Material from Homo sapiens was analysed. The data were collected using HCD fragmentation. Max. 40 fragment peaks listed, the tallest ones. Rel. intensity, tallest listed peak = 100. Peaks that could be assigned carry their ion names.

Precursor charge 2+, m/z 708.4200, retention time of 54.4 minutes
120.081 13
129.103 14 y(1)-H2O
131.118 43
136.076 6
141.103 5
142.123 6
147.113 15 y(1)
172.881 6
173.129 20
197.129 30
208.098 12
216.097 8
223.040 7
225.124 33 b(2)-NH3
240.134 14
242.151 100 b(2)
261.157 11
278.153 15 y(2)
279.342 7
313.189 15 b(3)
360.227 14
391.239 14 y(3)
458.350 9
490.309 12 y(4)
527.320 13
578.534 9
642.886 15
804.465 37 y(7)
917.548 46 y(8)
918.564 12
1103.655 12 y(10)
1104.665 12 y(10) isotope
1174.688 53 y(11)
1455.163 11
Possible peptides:
1. LQASVISNIVLMK | 0.99
Modifications: none | Chemical formula: C63H114N16O18S | Calculated monoisotopic mass: 1414.8218 Da | Error: +2.6 ppm | Intensity explained: 58% | Cleavages seen: 8 of 12 | Protein match: Pro-interleukin-16 (IL16, Q14005) | Measured neutral mass: 1414.825 Da | Order not fixed by the main ion series: L1-Q2, S4-V5, S7-I9